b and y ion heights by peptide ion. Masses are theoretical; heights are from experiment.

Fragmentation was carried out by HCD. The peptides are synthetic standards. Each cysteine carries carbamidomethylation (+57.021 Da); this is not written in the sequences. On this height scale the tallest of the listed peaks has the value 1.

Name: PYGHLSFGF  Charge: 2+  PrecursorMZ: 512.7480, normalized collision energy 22
166.086[1.000] y_1; 223.108[0.770] y_2; 261.123[0.116] b_2; 284.648[0.020] b_5++; 318.145[0.034] b_3; 328.164[0.187] b_6++; 370.176[0.338] y_3; 401.698[0.267] b_7++;
430.208[0.731] b_8++; 455.204[0.250] b_4; 457.208[0.310] y_4; 568.288[0.644] b_5; 570.292[0.153] y_5; 655.320[0.518] b_6; 707.351[0.029] y_6; 764.373[0.268] y_7;
802.388[0.510] b_7; 859.410[0.596] b_8; 927.436[0.369] y_8

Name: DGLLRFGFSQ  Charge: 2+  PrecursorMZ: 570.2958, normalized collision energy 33
147.076[1.000] y_1; 173.056[0.103] b_2; 234.108[0.991] y_2; 286.140[0.364] b_3; 380.211[0.014] b_7++; 381.177[0.058] y_3; 399.224[0.031] b_4; 438.198[0.021] y_4;
453.745[0.010] b_8++; 484.272[0.011] y_8++; 497.261[0.022] b_9++; 512.782[0.006] y_9++; 555.325[0.382] b_5; 585.267[0.074] y_5; 702.393[0.081] b_6; 741.368[0.466] y_6;
759.415[0.236] b_7; 854.452[0.733] y_7; 906.483[0.577] b_8; 967.536[0.050] y_8; 993.515[0.350] b_9; 1024.557[0.009] y_9

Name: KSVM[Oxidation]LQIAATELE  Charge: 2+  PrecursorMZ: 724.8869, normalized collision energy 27
148.060[0.417] y_1; 261.145[1.000] y_2; 352.194[0.030] b_6++; 390.187[0.075] y_3; 408.736[0.055] b_7++; 444.255[0.240] b_8++; 462.238[0.060] b_4; 479.773[0.247] b_9++;
491.235[0.131] y_4; 530.297[0.274] b_10++; 562.272[0.059] y_5; 575.322[0.085] b_5; 594.818[0.269] b_11++; 633.309[0.099] y_6; 651.360[0.165] b_12++; 703.381[0.164] b_6;
746.393[0.049] y_7; 816.465[0.381] b_7; 874.452[0.043] y_8; 887.502[0.275] b_8; 958.539[0.406] b_9; 1059.587[0.203] b_10; 1188.629[0.709] b_11; 1301.713[0.053] b_12

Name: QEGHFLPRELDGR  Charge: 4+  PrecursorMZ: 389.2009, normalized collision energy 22
175.119[0.010] y_1; 226.598[0.002] b_4++; 232.140[0.170] y_2; 258.108[0.003] b_2; 281.487[0.047] y_7+++; 300.132[0.007] b_5++; 347.167[0.044] y_3; 356.674[0.004] b_6++;
368.205[0.011] y_9+++; 373.201[0.016] y_6++; 413.891[0.047] y_10+++; 421.728[1.000] y_7++; 432.898[0.283] y_11+++; 452.189[0.014] b_4; 460.251[0.012] y_4; 475.913[0.083] y_12+++;
478.270[0.125] y_8++; 551.804[0.191] y_9++; 589.294[0.011] y_5; 599.257[0.011] b_5; 620.333[0.003] y_10++

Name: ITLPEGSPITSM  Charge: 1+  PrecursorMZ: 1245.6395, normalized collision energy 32
338.138[0.233] y_3; 548.275[0.998] y_5; 635.307[0.101] y_6; 698.372[0.155] b_7; 918.424[1.000] y_9; 1031.508[0.167] y_10

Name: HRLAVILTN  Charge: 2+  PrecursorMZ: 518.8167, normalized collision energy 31
133.061[0.524] y_1; 234.108[0.614] y_2; 289.182[0.123] b_5++; 294.167[0.049] b_2; 345.724[0.375] b_6++; 347.193[0.028] y_3; 402.266[0.300] b_7++; 407.251[0.026] b_3;
452.790[0.141] b_8++; 577.357[0.502] b_5; 690.441[1.000] b_6; 803.525[0.815] b_7; 904.573[0.134] b_8

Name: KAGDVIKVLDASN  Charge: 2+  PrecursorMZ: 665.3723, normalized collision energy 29
133.061[0.709] y_1; 200.139[0.289] b_2; 220.093[0.945] y_2; 257.161[0.045] b_3; 291.130[0.282] y_3; 372.188[0.512] b_4; 406.157[0.211] y_4; 406.255[0.070] b_8++;
462.797[0.138] b_9++; 471.256[0.389] b_5; 519.241[0.292] y_5; 520.311[0.456] b_10++; 555.830[0.449] b_11++; 584.340[1.000] b_6; 599.346[0.601] b_12++; 618.309[0.130] y_6;
712.435[0.425] b_7; 746.404[0.501] y_7; 811.504[0.502] b_8; 859.488[0.275] y_8; 924.588[0.516] b_9; 958.557[0.236] y_9; 1039.615[0.284] b_10; 1073.584[0.070] y_10;
1110.652[0.336] b_11; 1130.605[0.357] y_11; 1197.684[0.131] b_12; 1201.642[0.328] y_12

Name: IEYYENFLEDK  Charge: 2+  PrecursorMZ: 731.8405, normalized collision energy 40
147.113[0.567] y_1; 243.134[1.000] b_2; 262.140[0.308] y_2; 326.171[0.077] y_5++; 391.182[0.243] y_3; 406.197[0.091] b_3; 504.266[0.380] y_4; 651.335[0.215] y_5;
765.378[0.137] y_6; 894.420[0.134] y_7; 1057.484[0.091] y_8

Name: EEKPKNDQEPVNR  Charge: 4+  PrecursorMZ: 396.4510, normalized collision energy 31
175.119[0.190] y_1; 243.145[0.320] y_4++; 259.092[0.023] b_2; 289.162[0.675] y_2; 388.230[0.408] y_3; 484.240[0.012] b_4; 485.283[1.000] y_4; 549.757[0.015] b_9++;
598.283[0.016] b_10++; 614.326[0.016] y_5; 841.405[0.028] b_7; 969.464[0.020] b_8

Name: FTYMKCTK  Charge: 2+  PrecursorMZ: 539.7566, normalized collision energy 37
147.113[0.148] y_1; 248.160[0.132] y_2; 249.123[0.296] b_2; 268.647[0.006] y_4++; 334.167[0.065] y_5++; 408.191[1.000] y_3; 412.187[0.049] b_3; 415.699[0.330] y_6++;
466.222[0.262] y_7++; 536.286[0.723] y_4; 543.227[0.005] b_4; 667.327[0.875] y_5; 830.390[0.666] y_6; 931.438[0.245] y_7

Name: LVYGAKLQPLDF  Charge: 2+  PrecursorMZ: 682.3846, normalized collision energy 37
166.086[0.581] y_1; 213.160[1.000] b_2; 281.113[0.561] y_2; 376.223[0.037] b_3; 394.197[0.075] y_3; 433.245[0.083] b_4; 437.263[0.011] b_8++; 491.250[0.592] y_4;
504.282[0.132] b_5; 619.309[0.078] y_5; 632.377[0.163] b_6; 745.461[0.239] b_7; 860.488[0.065] y_7; 873.519[0.345] b_8; 931.525[0.033] y_8; 988.546[0.091] y_9;
1083.656[0.023] b_10; 1151.609[0.134] y_10; 1250.678[0.010] y_11